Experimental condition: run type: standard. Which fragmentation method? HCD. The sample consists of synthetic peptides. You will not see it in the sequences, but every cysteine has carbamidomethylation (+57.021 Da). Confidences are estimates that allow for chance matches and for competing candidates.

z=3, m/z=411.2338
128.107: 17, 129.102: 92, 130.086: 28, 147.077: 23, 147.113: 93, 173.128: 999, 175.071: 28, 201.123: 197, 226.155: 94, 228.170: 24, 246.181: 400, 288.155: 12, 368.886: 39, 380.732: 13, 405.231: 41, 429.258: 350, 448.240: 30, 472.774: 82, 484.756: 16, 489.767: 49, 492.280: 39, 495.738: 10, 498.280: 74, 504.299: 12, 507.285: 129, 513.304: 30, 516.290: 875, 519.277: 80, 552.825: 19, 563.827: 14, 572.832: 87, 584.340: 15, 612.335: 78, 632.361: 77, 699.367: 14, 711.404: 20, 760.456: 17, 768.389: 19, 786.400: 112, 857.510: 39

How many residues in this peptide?
12 residues.

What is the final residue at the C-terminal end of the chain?
Lysine, symbol K.

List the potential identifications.
  SLSSPKIASDVK - 99%

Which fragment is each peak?
147.113 y1
246.181 y2
448.240 y4
519.277 y5
632.361 y6
760.456 y7
380.732 y7^2
857.510 y8
429.258 y8^2
472.774 y9^2
516.290 y10^2
572.832 y11^2
201.123 b2
288.155 b3
129.102 y1-H2O
130.086 y1-NH3
228.170 y2-H2O
507.285 y10-H2O^2
563.827 y11-H2O^2
484.756 b10-H2O^2
173.128 a2
405.231 precursor-H2O^3
147.077 internal SS-CO
175.071 internal SS
226.155 internal PK
612.335 internal PKIASD

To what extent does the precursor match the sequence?
The theoretical value, m/z 411.2346, yields a relative error of -1.9 ppm.

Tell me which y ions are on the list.
y1, y2, y4, y5, y6, y7, y8, y9, y10 and y11.

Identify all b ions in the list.
b2 and b3.

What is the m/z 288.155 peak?
At m/z 288.155 the ion is b3, which denotes the first 3 residues (SLS), charge 1+.